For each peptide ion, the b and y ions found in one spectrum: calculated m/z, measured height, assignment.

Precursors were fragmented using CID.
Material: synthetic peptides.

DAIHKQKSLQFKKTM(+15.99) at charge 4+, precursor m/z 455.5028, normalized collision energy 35
166.053	35	y1
175.102	2	y4+++
187.071	110	b2
189.108	3	b5+++
198.102	2	y3++
219.111	5	b4++
224.125	2	y5+++
262.149	9	y4++
267.101	22	y2
274.492	5	b7+++
283.158	12	b5++
300.155	17	b3
303.503	3	b8+++
304.505	6	y7+++
333.516	4	y8+++
335.683	33	y5++
341.198	9	b9+++
347.188	13	b6++
376.214	31	y9+++
395.196	64	y3
399.713	17	y6++
411.235	131	b7++
418.901	68	y10+++
432.907	22	b11+++
437.214	116	b4
456.255	10	y7++
461.599	35	y11+++
475.605	12	b12+++
499.771	179	y8++
511.293	44	b9++
518.303	40	b13+++
523.291	168	y4
544.980	999	y13+++
551.986	322	b14+++
563.818	112	y9++
565.309	64	b5
568.659	109	y14+++
575.322	33	b10++
627.847	59	y10++
648.857	25	b11++
670.359	54	y5
691.895	193	y11++
693.368	56	b6
712.904	13	b12++
760.424	12	y12++
776.952	5	b13++
798.418	7	y6
821.463	1	b7
827.475	1	b14++
852.485	1	y14++
911.502	4	y7
998.534	4	y8
1021.579	1	b9
1126.629	1	y9
1149.637	1	b10
1254.688	1	y10

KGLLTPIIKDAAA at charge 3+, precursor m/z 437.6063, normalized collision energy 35
161.092	9	y2
186.124	1	b2
232.129	1	y3
238.129	1	y5++
257.173	12	b5++
294.671	114	y6++
299.208	3	b3
305.700	114	b6++
347.156	7	y4
351.213	1	y7++
362.242	83	b7++
399.740	451	y8++
412.292	51	b4
418.784	89	b8++
450.263	20	y9++
475.251	128	y5
482.831	7	b9++
506.806	1	y10++
513.340	300	b5
540.345	10	b10++
563.348	3	y11++
575.863	123	b11++
588.335	417	y6
591.858	6	y12++
610.392	114	b6
611.382	999	b12++
701.419	35	y7
723.476	132	b7
798.472	23	y8
836.560	69	b8
964.655	1	b9
1012.604	1	y10

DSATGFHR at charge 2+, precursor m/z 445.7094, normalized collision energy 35
175.119	269	y1
203.066	141	b2
274.103	147	b3
309.161	310	y5++
312.178	243	y2
344.680	950	y6++
375.151	259	b4
388.196	796	y7++
432.173	202	b5
459.246	195	y3
516.268	999	y4
579.241	35	b6
617.315	880	y5
688.353	326	y6
716.300	200	b7
775.385	6	y7

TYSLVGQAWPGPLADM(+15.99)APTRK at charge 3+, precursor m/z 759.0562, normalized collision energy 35
251.161	1	y4++
265.118	19	b2
303.214	2	y2
352.150	17	b3
360.197	7	y6++
417.711	4	y7++
453.229	3	y8++
465.234	18	b4
501.314	15	y4
509.771	7	y9++
558.298	12	y10++
564.303	66	b5
572.352	10	y5
586.808	25	y11++
621.324	15	b6
635.335	287	y12++
719.387	27	y6
728.374	353	y13++
749.383	91	b7
763.893	18	y14++
820.420	64	b8
827.922	74	y15++
834.414	9	y7
856.433	999	y16++
905.967	302	y17++
962.509	96	y18++
1006.025	360	y19++
1006.499	360	b9
1018.535	5	y9
1087.557	2	y20++
1103.552	9	b10
1115.588	4	y10
1160.573	2	b11
1172.609	5	y11
1257.626	4	b12
1269.662	6	y12
1370.710	5	b13
1441.747	1	b14
1556.774	1	b15
1871.900	1	b18

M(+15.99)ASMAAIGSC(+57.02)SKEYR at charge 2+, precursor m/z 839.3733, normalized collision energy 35
306.112	30	b3
338.182	205	y2
465.211	40	y7++
467.225	100	y3
493.722	28	y8++
508.189	37	b5
550.264	92	y9++
579.227	113	b6
585.782	60	y10++
595.320	67	y4
606.265	40	b12++
621.301	54	y11++
670.786	26	b13++
682.352	137	y5
686.821	68	y12++
692.311	204	b7
730.337	228	y13++
749.332	72	b8
752.317	110	b14++
765.856	105	y14++
929.415	193	y7
986.436	999	y8
996.395	77	b10
1083.427	36	b11
1099.520	461	y9
1170.557	302	y10
1211.522	54	b12
1241.594	205	y11
1340.564	150	b13
1372.635	75	y12
1459.667	36	y13
1503.628	128	b14
1530.704	11	y14

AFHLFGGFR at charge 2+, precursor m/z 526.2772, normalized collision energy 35
175.119	16	y1
219.113	9	b2
235.132	2	b4++
292.153	1	y5++
308.666	1	b5++
322.187	9	y2
337.176	1	b6++
356.172	275	b3
365.687	1	b7++
379.209	35	y3
417.224	999	y7++
436.230	181	y4
439.221	3	b8++
469.256	184	b4
490.759	78	y8++
583.299	588	y5
616.324	92	b5
673.346	22	b6
696.383	439	y6
730.367	9	b7
833.442	83	y7
877.436	18	b8
980.510	1	y8

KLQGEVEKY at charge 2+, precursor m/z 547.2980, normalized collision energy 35
182.081	66	y1
214.137	2	b4++
242.186	53	b2
310.176	169	y2
334.169	1	y5++
370.245	83	b3
392.714	5	b7++
426.709	5	y7++
427.266	15	b4
439.219	59	y3
456.761	58	b8++
483.251	10	y8++
538.287	677	y4
556.309	111	b5
655.377	273	b6
667.330	18	y5
724.351	175	y6
784.420	999	b7
852.410	173	y7
912.515	307	b8
965.494	351	y8

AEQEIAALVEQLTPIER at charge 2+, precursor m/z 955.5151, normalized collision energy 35
304.162	13	y2
329.146	2	b3
417.246	6	y3
458.188	7	b4
493.269	1	y8++
514.298	999	y4
571.272	70	b5
599.346	2	y10++
615.346	565	y5
642.309	24	b6
670.383	2	y12++
713.346	50	b7
728.430	91	y6
791.446	1	y14++
826.430	132	b8
855.475	6	y15++
856.489	110	y7
925.499	196	b9
985.531	192	y8
1054.542	82	b10
1084.600	134	y9
1182.600	71	b11
1197.684	57	y10
1268.721	55	y11
1295.684	381	b12
1339.758	42	y12
1396.732	587	b13
1452.842	5	y13
1493.785	2	b14
1581.885	2	y14
1606.869	13	b15
1709.943	1	y15
1735.911	16	b16

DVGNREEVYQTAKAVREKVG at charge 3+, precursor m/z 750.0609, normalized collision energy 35
215.103	7	b2
272.124	26	b3
303.203	31	y3
336.159	9	b6++
344.211	6	y6++
379.730	39	y7++
386.167	19	b4
400.680	18	b7++
432.245	23	y4
443.777	79	y8++
450.215	22	b8++
479.296	55	y9++
529.819	57	y10++
531.746	27	b9++
542.268	40	b5
588.346	89	y5
595.775	52	b10++
646.299	111	b11++
671.311	120	b6
675.380	999	y12++
681.818	82	b12++
687.415	385	y6
758.452	379	y7
781.384	111	b14++
789.436	52	y14++
800.353	151	b7
830.918	46	b15++
853.957	56	y15++
886.547	299	y8
899.422	268	b8
908.969	40	b16++
957.584	205	y9
973.490	150	b17++
1017.540	51	y18++
1037.537	111	b18++
1058.632	156	y10
1062.485	165	b9
1186.690	30	y11
1190.544	101	b10
1291.591	25	b11
1349.754	9	y12
1362.628	68	b12
1448.822	1	y13
1490.723	2	b13